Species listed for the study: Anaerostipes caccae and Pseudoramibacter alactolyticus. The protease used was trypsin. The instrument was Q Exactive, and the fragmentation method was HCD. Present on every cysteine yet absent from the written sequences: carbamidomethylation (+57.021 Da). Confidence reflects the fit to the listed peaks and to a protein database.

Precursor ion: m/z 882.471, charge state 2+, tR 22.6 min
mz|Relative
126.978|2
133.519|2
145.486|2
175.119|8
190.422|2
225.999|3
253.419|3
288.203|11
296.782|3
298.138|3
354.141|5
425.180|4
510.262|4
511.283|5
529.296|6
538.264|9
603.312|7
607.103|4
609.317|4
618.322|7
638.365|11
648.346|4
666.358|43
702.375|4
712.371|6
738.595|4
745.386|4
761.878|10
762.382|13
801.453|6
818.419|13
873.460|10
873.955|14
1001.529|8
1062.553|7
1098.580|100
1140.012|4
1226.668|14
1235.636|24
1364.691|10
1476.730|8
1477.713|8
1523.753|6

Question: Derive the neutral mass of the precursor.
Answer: M = (m/z − 1.00728) × 2 = 1762.927 Da.

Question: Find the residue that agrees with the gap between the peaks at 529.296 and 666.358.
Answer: The spacing of 137.062 matches histidine (H), whose residue mass is 137.059.

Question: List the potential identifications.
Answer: KLASEHPAEVVGEEIR (prob. 0.99)

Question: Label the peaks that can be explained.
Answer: 175.119 is y1+, 288.203 is y2+, 298.138 is int. PAE, 354.141 is int. SEH, 425.180 is int. ASEH, 511.283 is b5-H2O+, 529.296 is b5+, 603.312 is y5+, 609.317 is y11-H2O++, 618.322 is y11++, 638.365 is a6+, 648.346 is b6-H2O+, 666.358 is b6+, 702.375 is y6+, 761.878 is y14++, 762.382 is y14++ iso1, 801.453 is y7+, 818.419 is y15++, 873.460 is prec-H2O++, 873.955 is prec-NH3++, 1001.529 is y9+, 1062.553 is b10+, 1098.580 is y10+, 1235.636 is y11+, 1364.691 is y12+, 1476.730 is b14+

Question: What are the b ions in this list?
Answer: b5, b6, b10 and b14.